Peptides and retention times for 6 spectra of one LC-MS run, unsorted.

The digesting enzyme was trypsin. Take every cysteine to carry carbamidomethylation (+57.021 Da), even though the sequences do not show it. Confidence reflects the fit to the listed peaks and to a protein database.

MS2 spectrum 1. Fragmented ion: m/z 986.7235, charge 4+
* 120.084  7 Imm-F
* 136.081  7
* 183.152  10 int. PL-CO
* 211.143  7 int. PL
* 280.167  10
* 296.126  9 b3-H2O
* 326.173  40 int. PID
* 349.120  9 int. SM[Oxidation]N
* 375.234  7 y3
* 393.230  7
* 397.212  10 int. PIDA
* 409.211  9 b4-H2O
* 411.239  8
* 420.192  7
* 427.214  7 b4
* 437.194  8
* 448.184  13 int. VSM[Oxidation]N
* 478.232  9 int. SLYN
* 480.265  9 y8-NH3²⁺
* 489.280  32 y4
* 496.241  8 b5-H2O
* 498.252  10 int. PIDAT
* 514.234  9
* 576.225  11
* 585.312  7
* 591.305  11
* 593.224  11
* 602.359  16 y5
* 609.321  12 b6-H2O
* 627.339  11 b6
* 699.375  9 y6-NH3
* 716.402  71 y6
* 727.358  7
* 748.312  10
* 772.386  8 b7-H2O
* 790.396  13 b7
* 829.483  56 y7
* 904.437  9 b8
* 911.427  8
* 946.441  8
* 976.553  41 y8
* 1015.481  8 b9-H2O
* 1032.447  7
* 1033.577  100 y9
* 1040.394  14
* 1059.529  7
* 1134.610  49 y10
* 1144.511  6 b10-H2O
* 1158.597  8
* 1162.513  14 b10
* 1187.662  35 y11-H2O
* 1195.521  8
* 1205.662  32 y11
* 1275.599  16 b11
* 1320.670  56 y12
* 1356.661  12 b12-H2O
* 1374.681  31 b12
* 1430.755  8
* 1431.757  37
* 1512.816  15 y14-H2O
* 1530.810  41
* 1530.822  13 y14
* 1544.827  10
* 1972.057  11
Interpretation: ESPLSLYNEELVSM[Oxidation]NVQGDYEPIDATGFININSLR (99%)
Recorded at 71.9 min

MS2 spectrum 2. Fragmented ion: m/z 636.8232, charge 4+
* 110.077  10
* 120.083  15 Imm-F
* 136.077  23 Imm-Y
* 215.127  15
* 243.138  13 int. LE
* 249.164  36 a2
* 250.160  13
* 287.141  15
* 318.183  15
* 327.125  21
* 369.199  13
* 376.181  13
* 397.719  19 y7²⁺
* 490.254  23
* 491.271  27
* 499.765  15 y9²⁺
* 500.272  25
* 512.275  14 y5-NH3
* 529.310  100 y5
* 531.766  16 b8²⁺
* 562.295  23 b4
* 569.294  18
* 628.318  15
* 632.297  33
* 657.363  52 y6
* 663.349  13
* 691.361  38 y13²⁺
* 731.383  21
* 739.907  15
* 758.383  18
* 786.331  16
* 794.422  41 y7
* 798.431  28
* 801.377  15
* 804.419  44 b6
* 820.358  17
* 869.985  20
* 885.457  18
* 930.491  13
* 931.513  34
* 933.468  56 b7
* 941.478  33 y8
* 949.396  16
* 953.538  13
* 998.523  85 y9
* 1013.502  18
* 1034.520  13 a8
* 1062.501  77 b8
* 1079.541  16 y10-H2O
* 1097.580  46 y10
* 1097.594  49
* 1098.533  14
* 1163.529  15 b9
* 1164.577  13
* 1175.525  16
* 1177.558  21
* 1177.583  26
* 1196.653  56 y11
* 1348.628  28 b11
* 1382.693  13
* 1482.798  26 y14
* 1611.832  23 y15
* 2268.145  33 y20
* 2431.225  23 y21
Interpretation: LYERLEEETGQVVGFHQPGSIR (99%)
Recorded at 44.1 min

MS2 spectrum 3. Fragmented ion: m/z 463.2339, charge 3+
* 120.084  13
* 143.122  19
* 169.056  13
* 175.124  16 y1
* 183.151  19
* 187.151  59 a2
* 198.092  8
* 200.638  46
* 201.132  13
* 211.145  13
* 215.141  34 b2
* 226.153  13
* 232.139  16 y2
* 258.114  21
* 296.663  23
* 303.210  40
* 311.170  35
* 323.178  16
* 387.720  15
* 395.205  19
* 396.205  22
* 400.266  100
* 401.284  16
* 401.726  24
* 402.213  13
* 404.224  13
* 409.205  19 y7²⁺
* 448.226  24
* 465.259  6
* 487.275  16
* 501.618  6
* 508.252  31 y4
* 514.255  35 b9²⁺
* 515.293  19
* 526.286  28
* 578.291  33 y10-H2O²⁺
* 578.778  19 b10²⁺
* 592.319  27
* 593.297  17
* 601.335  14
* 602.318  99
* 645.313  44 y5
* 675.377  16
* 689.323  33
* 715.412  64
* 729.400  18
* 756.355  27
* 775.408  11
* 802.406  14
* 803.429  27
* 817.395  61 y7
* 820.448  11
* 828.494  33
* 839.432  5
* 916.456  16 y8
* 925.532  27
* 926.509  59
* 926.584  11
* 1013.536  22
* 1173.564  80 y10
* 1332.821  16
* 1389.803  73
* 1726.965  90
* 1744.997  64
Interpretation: TLEQVTAHFEGR (99%)
Recorded at 33.4 min

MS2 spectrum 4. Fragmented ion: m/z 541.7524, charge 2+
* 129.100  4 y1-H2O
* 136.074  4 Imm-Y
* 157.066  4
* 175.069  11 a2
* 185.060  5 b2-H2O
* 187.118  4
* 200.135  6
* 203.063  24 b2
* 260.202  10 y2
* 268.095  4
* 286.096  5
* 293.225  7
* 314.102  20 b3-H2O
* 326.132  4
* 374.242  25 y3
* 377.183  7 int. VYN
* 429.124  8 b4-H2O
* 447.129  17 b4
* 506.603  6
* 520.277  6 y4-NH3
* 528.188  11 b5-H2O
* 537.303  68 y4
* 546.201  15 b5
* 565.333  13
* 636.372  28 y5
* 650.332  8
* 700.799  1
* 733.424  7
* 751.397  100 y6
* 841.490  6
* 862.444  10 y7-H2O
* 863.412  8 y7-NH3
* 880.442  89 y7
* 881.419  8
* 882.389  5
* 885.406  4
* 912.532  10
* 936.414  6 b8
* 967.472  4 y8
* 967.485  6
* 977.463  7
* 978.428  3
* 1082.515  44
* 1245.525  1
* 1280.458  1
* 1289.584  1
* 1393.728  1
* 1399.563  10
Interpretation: DSEDVYNLK (99%)
Recorded at 29.9 min

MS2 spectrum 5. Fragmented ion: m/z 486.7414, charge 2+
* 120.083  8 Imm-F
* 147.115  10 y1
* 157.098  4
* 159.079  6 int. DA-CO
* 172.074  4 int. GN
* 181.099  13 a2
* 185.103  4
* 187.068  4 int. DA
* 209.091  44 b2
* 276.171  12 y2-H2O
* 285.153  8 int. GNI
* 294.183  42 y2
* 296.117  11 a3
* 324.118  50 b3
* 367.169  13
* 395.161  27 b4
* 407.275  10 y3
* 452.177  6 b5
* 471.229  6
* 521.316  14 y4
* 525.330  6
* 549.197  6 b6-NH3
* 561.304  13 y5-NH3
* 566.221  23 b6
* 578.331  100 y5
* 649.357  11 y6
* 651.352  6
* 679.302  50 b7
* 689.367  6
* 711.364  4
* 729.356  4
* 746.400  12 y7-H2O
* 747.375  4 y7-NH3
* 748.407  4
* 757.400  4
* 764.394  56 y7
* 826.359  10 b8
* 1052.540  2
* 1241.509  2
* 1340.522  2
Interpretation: [Gln->pyro-Glu]-QPDAGNIFK (99%)
Recorded at 46.1 min

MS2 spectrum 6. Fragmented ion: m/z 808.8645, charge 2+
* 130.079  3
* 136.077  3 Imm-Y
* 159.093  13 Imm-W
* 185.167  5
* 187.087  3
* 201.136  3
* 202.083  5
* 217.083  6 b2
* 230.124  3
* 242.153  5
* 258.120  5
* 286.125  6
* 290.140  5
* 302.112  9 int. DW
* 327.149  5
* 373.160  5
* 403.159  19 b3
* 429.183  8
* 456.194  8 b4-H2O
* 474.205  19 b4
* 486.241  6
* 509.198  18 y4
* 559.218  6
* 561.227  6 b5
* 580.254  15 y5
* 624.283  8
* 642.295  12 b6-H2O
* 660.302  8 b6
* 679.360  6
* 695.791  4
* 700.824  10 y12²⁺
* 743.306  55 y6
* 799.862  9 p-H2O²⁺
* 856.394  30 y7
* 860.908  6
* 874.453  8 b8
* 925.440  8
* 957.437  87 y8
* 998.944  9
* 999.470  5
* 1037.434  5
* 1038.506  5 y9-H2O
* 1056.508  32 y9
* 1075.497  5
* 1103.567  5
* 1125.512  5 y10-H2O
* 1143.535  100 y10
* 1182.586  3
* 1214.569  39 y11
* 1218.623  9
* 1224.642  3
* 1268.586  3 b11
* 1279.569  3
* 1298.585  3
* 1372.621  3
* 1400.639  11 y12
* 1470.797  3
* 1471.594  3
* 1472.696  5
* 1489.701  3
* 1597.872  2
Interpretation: TDWASVTLYACDSK (99%)
Recorded at 50.0 min